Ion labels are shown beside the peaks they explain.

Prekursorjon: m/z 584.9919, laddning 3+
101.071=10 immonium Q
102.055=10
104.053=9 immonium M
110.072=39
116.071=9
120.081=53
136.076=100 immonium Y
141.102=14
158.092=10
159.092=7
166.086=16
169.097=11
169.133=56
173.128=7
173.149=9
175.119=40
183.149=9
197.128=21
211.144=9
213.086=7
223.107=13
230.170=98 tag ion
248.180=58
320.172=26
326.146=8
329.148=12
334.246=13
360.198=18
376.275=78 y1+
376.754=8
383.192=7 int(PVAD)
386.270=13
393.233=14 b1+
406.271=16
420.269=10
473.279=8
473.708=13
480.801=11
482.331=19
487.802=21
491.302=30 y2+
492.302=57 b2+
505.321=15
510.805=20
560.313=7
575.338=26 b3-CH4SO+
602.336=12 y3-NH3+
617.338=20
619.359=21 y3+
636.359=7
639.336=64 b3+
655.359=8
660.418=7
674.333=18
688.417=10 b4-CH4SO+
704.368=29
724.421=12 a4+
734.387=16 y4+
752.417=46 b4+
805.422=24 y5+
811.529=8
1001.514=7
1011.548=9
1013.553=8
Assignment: (+229.16)-YVM(+15.99)LPVADQDK(+229.16) - 0.99
Monoisotopic mass: 1751.9534 Da
Intensity explained: 46%
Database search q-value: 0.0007
Neutral mass: 1751.954 Da
Order taken from the database: P5-V6

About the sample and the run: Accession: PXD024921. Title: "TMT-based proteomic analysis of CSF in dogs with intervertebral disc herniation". The sample analysed here came from Canis lupus familiaris. Proteins were proteolysed with trypsin. Note that the instrument was Q Exactive Plus.